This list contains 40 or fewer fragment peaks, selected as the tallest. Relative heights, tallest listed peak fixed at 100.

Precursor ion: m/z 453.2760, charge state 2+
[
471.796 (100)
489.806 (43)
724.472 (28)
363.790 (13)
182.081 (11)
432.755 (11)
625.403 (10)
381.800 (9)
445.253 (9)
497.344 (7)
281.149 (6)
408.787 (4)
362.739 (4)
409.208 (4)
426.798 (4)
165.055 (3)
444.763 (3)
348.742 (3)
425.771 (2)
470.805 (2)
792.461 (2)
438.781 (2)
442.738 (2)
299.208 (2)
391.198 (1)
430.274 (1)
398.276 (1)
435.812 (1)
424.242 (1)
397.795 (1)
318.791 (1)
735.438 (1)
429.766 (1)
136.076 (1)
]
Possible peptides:
- IGKVVQVY	secure
PTMs: none | Molecular formula: C43H72N10O11 | Bonds covered: 7 of 7 | Precursor neutral mass: 904.537 Da
Peak assignments: [(136.076, "Y immonium"), (182.081, "y1"), (281.149, "y2"), (299.208, "b3"), (362.739, "b7 2+"), (391.198, "y3-H2O"), (398.276, "b4"), (409.208, "y3"), (444.763, "parent-NH3 2+"), (497.344, "b5"), (625.403, "b6"), (724.472, "b7"), (735.438, "y6"), (792.461, "y7")]

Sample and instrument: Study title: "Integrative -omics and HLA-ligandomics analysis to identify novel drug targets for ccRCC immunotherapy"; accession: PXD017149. Species: Homo sapiens. Recorded for this sample: material: kidney tumor tissue; clinical group: clear cell renal cell carcinoma. The experiment did not involve protease digestion of the sample. Fragment spectra were generated by CID and measured on LTQ Orbitrap.